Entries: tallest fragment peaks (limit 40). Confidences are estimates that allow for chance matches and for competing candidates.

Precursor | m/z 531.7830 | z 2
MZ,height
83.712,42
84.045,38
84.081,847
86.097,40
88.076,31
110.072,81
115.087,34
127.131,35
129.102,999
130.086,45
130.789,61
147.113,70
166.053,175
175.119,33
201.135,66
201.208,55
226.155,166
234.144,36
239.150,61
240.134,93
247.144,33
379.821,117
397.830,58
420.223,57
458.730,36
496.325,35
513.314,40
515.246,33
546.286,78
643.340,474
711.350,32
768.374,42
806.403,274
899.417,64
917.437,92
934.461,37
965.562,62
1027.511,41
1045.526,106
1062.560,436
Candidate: KQYPPNTSK - very strong, 99%
Modified residues: none
Chemical formula: C47H75N13O15
Calculated mass: 1061.5506 Da
Precursor error: +0.8 ppm
Share of listed intensity explained: 73%
Bond coverage: 6 of 8
Species: Homo sapiens
Measured neutral mass: 1061.551 Da
Order taken from the database: P5-T7
Peak assignments:
147.113	y1
234.144	y2
546.286	y5
643.340	y6
806.403	y7
934.461	y8
420.223	b3
458.730	b8^2
129.102	y1-18
130.086	y1-17
917.437	y8-17
239.150	b2-18
240.134	b2-17
711.350	b6-17
899.417	b8-17
1062.560	prec
84.045	Q-17 immonium
84.081	K-17 immonium

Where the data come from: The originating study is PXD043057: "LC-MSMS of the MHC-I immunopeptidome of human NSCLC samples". This one is from Homo sapiens. Recorded for this sample: material: lung tumor tissue; clinical group: non-small cell lung carcinoma; extract: MHC class I immunoprecipitation (W6/32), eluted peptides. Sample preparation did not include digestion with a protease. What were the spectra measured on? orbitrap.